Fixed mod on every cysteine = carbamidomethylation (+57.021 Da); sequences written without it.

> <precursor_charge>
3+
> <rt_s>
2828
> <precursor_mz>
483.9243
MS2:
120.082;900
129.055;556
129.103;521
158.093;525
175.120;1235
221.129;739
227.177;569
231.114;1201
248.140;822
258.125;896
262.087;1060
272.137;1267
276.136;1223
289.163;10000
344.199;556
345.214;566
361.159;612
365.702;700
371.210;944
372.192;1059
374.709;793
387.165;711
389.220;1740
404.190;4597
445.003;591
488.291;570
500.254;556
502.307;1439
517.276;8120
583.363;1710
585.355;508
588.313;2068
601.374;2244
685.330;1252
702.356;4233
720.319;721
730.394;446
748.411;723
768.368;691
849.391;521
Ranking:
1) QFILVM[Oxidation]NALDNR (prob. 0.99)
PTMs: oxidation on M6; Molecular formula: C63H104N18O19S; Theoretical neutral mass: 1448.7446 Da; Matched intensity: 85%; Backbone bonds with an ion: 10 of 11; From protein: SUMO-activating enzyme subunit 2 (UBA2, Q9UBT2); Location: 108-119; Species: Homo sapiens
What each peak is: {"y2": 289.163, "y4": 517.276, "y3": 404.190, "y6": 702.356, "b5": 601.374, "y5": 588.313, "b3": 389.220, "b5-H2O": 583.363, "b4": 502.307, "y2-NH3": 272.137, "y6-NH3": 685.330, "y1": 175.120, "b2": 276.136, "internal M[Oxidation]N": 262.087, "b3-NH3": 372.192, "b3-H2O": 371.210, "imm. F": 120.082, "b2-H2O": 258.125, "a2": 248.140, "b6": 748.411, "y3-NH3": 387.165, "internal IL": 227.177, "y4-NH3": 500.254, "y1-NH3": 158.093, "y7": 849.391, "b6-H2O": 730.394}

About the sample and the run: Species: Homo sapiens. Digestion protease: trypsin. Fragmentation was carried out by HCD.